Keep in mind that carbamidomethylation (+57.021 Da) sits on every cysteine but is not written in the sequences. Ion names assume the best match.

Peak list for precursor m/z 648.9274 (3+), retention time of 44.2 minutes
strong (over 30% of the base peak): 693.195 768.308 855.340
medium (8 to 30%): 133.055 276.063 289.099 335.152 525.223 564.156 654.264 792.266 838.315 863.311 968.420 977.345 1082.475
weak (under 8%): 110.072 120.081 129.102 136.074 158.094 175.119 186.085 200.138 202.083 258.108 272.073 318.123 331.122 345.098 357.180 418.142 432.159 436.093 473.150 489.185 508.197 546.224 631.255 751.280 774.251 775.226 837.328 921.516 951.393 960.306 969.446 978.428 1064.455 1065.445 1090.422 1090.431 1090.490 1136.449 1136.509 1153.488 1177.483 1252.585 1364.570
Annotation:
175.119,y1 +R
335.152,y2 +C
525.223,y3 +W(kyn)
654.264,y4 +E
768.308,y5 +N
855.340,y6 +S
968.420,y7 +I
1082.475,y8 +N
1153.488,y9 +A
1252.585,y10 +V
276.063,b2 +DC
436.093,b3 +C
564.156,b4 +Q
693.195,b5 +E
792.266,b6 +V
863.311,b7 +A
977.345,b8 +N
1090.431,b9 +I
1177.483,b10 +S
158.094,y1-NH3
318.123,y2-NH3
508.197,y3-NH3
751.280,y5-NH3
837.328,y6-H2O
838.315,y6-NH3
951.393,y7-NH3
1064.455,y8-H2O
1065.445,y8-NH3
1364.570,y11-NH3
774.251,b6-H2O
775.226,b6-NH3
960.306,b8-NH3
186.085,internal-AN
202.083,internal-SN
258.108,internal-QE
289.099,internal-CQ
357.180,internal-QEV
418.142,internal-CQE
Call: DCCQEVANISNEW(kyn)CR, 0.90
Chemical formula: C75H117N25O30S3; Bond coverage: 13 of 14

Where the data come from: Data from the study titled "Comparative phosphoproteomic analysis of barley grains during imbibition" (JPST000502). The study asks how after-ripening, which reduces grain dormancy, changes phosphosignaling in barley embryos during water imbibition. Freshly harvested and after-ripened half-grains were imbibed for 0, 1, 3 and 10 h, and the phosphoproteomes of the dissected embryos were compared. Embryos from imbibed half-grains were extracted in 8 M urea, digested with Lys-C and trypsin, and SDB-XC desalted. Phosphopeptides were enriched by HAMMOC titania tips and analysed by LC-MS/MS on a TripleTOF 5600. Conditions of this sample: organism: Hordeum vulgare; strain: Golden Promise; material: embryo; extract: phosphopeptide enrichment (HAMMOC, titania). The proteins underwent trypsin digestion. The data come from TripleTOF 5600.